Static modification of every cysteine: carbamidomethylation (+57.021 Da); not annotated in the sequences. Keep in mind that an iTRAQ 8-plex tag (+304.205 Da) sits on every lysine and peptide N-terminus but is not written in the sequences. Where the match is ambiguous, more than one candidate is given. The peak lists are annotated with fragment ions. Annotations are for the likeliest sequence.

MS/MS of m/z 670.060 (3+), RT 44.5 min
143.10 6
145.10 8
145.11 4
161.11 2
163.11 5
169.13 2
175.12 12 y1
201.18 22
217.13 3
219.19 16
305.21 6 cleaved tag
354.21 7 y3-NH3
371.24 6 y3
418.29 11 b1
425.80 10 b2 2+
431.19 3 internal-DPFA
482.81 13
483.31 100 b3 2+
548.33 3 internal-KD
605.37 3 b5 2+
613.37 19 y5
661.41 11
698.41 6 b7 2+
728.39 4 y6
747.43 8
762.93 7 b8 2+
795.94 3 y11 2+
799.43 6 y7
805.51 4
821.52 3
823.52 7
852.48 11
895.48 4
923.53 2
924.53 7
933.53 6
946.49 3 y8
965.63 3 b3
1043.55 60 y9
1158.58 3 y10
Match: LKDPFADELPVR
Confidence: 0.99
Also possible: nothing close
Modifications: only the fixed ones; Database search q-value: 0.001; Order taken from the database: P10-V11

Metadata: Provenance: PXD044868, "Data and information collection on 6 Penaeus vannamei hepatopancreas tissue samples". The sample comes from Penaeus vannamei. Conditions of this sample: material: hepatopancreas; treatment: white spot syndrome virus infection; time: 12 h post infection. Protein cleavage by trypsin. Source instrument: Q Exactive HF.